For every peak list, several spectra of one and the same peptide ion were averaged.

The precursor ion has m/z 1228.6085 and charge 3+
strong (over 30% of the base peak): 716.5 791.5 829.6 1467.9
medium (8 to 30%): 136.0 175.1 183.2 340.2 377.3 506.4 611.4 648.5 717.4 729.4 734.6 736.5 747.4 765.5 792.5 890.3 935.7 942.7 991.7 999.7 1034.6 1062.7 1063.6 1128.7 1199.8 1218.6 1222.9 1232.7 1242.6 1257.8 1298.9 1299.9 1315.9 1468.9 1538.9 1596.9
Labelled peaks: 175.1 y1 | 377.3 y3 | 506.4 y4 | 716.5 y6 | 829.6 y7 | 999.7 y9 | 1128.7 y10 | 1257.8 y11 | 1467.9 y13 | 1596.9 y14 | 648.5 b6 | 1538.9 b15 | 734.6 y13(2+) or a7 | 942.7 y8 or b18-18(2+) | 1222.9 precursor-18(3+) | 717.4 y6 13C | 1468.9 y13 13C
Leading candidate: IVGLHQNTTTGSTDITDM(+15.99)WEPLEEGLLPLETTR
Est. probability: 0.75
Alternatives: IVGLHQNTTTGSTDITDMW(+15.99)EPLEEGLLPLETTR, 0.15

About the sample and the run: Organism of origin: Zea mays. Fragment ions were generated by HCD. Fragment tolerance: 0.5 m/z.